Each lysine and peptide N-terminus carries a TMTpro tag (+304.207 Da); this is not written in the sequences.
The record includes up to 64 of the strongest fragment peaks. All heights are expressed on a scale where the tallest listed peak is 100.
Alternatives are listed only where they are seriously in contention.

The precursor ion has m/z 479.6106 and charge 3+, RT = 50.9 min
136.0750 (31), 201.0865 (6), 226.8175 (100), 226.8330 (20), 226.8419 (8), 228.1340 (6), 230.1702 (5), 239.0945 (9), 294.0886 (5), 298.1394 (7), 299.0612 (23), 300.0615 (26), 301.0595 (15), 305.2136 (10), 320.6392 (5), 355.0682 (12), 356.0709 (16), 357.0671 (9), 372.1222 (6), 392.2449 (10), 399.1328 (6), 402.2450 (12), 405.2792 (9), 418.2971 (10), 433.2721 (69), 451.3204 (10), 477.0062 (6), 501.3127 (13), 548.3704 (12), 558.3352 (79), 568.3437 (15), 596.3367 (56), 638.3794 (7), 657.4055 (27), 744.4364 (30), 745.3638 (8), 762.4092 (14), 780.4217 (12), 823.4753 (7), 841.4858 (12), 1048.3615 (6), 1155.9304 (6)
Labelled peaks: 402.25 y3, 501.31 y4, 558.34 y5, 657.41 y6, 744.44 y7, 841.49 y8, 433.27 b1, 596.34 b2, 780.42 b4, 823.48 y8-H2O, 762.41 b4-H2O, 405.28 a1, 568.34 a2, 228.13 internal VQ, 136.08 imm. Y, 305.21 cleaved tag
Top hit: QYPSVGVVQR 0.99
Modified residues: only the fixed ones
Monoisotopic mass: 1435.8108 Da
Bonds covered: 7 of 9
Observed mass: 1435.810 Da
Order not shown by the fragments: V8-R10

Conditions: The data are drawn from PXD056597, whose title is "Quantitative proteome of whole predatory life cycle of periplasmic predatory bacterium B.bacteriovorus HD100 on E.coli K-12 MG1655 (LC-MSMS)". organism=Bdellovibrio bacteriovorus HD100. Recorded for this sample: strain: HD100 and K-12 MG1655; material: cell pellet; genotype: wild type; medium: Ca/HEPES buffer. Proteins were subjected to digestion with trypsin. Spectra were acquired on Orbitrap Fusion Lumos.